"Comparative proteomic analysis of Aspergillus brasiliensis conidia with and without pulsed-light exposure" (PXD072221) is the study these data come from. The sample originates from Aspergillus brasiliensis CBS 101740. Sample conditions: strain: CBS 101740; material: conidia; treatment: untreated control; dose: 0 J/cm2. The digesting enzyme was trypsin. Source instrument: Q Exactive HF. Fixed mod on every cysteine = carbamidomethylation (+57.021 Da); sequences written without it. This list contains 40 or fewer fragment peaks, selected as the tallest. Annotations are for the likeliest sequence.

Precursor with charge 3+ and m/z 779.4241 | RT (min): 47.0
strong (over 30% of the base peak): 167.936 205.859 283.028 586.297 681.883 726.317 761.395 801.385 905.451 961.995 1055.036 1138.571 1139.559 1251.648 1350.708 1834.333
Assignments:
- y5, 586.297
- y7, 801.385
- y17++, 905.451
- y18++, 961.995
- y20++, 1055.036
- y10, 1138.571
- y11, 1251.648
- y12, 1350.708
Assignment: VKSVLSGDTVVLSHITNPGQER
Confidence: 0.90
Modifications: none; Molecular formula: C100H170N30O34; Matched intensity: 61%; Source protein: Probable endonuclease LCL3 (ASPBRDRAFT_124683, A0A1L9ULF2); Species: Aspergillus brasiliensis; Observed mass: 2335.250 Da